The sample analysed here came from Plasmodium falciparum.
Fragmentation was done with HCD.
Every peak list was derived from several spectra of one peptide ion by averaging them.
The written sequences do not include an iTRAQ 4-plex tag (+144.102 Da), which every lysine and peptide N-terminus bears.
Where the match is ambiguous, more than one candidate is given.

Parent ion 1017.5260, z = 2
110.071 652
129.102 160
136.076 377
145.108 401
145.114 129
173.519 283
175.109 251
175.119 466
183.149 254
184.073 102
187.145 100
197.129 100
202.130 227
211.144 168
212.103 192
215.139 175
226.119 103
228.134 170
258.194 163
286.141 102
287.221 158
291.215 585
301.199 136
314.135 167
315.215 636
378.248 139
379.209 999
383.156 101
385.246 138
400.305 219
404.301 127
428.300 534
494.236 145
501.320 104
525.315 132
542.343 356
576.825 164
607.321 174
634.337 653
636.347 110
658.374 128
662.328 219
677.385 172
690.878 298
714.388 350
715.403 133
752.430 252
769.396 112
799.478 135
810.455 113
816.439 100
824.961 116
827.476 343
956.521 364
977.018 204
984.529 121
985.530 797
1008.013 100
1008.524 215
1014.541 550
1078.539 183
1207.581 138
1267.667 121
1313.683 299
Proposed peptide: GLLNDGIEPNM(ox)IIDGFR (99%)
Mods: oxidation on M11
Elemental formula: C86[13C]3H144N23[15N]O28S
Calculated mass: 2033.0374 Da
From protein: T-complex protein 1 subunit eta (MAL3P3.6, O77323)
Position in protein: 112-128
Taxon: Plasmodium falciparum
Order taken from the database: D5-G6, P9-I12, G15-F16
Peak assignments:
m/z 175.119: y1
m/z 379.209: y3
m/z 494.236: y4
m/z 607.321: y5
m/z 1078.539: y9
m/z 1207.581: y10
m/z 202.130: b1
m/z 315.215: b2
m/z 428.300: b3
m/z 542.343: b4
m/z 714.388: b6
m/z 827.476: b7
m/z 956.521: b8
m/z 1014.541: y9-CH4SO
m/z 1313.683: y12-CH4SO
m/z 525.315: b4-NH3
m/z 810.455: b7-NH3
m/z 287.221: a2
m/z 400.305: a3
m/z 799.478: a7
m/z 985.530: precursor-CH4SO²⁺
m/z 1008.524: precursor-H2O²⁺
m/z 286.141: int DGI
m/z 145.108: intact tag
m/z 715.403: b6 iso1